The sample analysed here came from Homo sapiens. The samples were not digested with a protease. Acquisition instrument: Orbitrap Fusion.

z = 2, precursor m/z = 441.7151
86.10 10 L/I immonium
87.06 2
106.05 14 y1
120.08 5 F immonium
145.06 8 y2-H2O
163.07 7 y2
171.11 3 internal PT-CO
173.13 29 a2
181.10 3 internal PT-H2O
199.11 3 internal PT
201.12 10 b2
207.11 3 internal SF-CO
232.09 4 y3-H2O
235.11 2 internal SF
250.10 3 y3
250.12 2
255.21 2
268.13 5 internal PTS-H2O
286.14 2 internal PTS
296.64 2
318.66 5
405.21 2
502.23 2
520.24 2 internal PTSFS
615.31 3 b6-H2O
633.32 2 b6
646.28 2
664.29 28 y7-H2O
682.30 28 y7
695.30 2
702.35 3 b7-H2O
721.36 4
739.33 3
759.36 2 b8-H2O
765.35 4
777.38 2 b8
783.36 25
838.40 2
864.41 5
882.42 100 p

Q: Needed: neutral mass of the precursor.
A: The calculation (m/z − 1.00728) × 2 returns 881.416 Da.

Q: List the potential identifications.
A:
1) SLPTSFSGS, probability 0.99

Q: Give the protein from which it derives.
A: Arf-GAP domain and FG repeat-containing protein 1 (AGFG1, P52594), residues 481 to 489.

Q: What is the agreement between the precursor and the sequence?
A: Error in ppm: +2.9 (calculated m/z 441.7138).

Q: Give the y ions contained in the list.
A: y1, y2, y3 and y7.